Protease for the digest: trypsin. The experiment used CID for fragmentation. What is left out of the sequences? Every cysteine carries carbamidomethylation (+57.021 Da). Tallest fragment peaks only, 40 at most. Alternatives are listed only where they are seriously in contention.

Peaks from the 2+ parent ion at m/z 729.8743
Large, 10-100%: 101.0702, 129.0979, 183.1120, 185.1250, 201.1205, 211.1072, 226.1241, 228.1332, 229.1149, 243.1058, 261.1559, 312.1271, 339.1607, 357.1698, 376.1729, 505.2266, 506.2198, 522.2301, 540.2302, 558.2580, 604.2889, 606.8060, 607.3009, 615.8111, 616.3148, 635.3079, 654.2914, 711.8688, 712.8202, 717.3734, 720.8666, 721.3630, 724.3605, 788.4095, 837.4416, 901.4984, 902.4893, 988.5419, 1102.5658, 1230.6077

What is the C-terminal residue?
K, that is, lysine.

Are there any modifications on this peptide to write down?
None.

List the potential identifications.
* EVQNSLALVEDNK	almost certain

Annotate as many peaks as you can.
261.1559 -> y_2, 376.1729 -> y_3, 505.2266 -> y_4, 604.2889 -> y_5, 717.3734 -> y_6, 788.4095 -> y_7, 901.4984 -> y_8, 988.5419 -> y_9, 1102.5658 -> y_10, 1230.6077 -> y_11, 615.8111 -> y_11++, 229.1149 -> b_2, 357.1698 -> b_3, 558.2580 -> b_5, 606.8060 -> y_11-H2O++, 607.3009 -> y_11-NH3++, 211.1072 -> b_2-H2O, 339.1607 -> b_3-H2O, 540.2302 -> b_5-H2O, 724.3605 -> b_7-H2O, 837.4416 -> b_8-H2O, 201.1205 -> a_2, 720.8666 -> precursor-H2O++, 721.3630 -> precursor-NH3++, 228.1332 -> internal-VQ, 243.1058 -> internal-QN, 101.0702 -> immonium Q, 616.3148 -> y_11++ M+1

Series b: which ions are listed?
b2, b3 and b5.